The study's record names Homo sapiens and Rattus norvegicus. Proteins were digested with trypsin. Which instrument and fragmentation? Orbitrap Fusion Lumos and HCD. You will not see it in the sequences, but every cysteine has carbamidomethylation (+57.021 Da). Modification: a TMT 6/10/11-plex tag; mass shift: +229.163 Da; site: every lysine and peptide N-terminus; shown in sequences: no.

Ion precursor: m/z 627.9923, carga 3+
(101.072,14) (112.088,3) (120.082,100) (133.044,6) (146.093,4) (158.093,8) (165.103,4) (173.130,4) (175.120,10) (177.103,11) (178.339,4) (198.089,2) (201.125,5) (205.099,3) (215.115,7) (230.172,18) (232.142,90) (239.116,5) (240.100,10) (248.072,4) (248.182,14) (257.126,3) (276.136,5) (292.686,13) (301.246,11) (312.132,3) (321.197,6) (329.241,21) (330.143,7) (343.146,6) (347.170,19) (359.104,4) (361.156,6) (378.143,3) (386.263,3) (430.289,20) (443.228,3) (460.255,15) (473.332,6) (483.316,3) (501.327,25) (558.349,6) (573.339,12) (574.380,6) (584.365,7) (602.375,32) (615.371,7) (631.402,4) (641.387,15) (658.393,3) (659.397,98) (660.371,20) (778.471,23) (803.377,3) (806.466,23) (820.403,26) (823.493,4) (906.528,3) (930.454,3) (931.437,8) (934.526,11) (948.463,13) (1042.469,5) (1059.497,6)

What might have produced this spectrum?
#1 VTATGFQQCSLIDGR - 0.99

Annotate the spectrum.
| m/z | ion |
|---|---|
| 120.08 | imm(F) |
| 659.40 | b5 |
| 232.14 | y2 |
| 602.38 | b4 |
| 820.40 | y7 |
| 501.33 | b3 |
| 806.47 | b6 |
| 778.47 | a6 |
| 329.24 | b1 |
| 430.29 | b2 |
| 660.37 | y6 |
| 347.17 | y3 |
| 230.17 | intact tag |
| 460.26 | y4 |
| 641.39 | b5-H2O |
| 101.07 | imm(Q) |
| 948.46 | y8 |
| 573.34 | y5 |
| 177.10 | int. GF-CO |
| 934.53 | b7 |
| 301.25 | a1 |
| 175.12 | y1 |
| 931.44 | y8-NH3 |
| 158.09 | y1-NH3 |
| 215.12 | y2-NH3 |
| 330.14 | y3-NH3 |
| 584.37 | b4-H2O |
| 361.16 | int. CSL |
| 133.04 | imm(C(cam)) |
| 473.33 | a3 |
| 574.38 | a4 |
| 1059.50 | y9-NH3 |
| 343.15 | int. CSL-H2O |
| 201.13 | int. SL |
| 276.14 | int. FQ |
| 173.13 | int. SL-CO |
| 631.40 | a5 |
| 248.07 | int. CS |
| 257.13 | int. QQ |
| 906.53 | a7 |
| 205.10 | int. GF |
| 803.38 | y7-NH3 |
| 483.32 | b3-H2O |
| 443.23 | y4-NH3 |
| 930.45 | y8-H2O |
| 112.09 | imm(R-NH3) |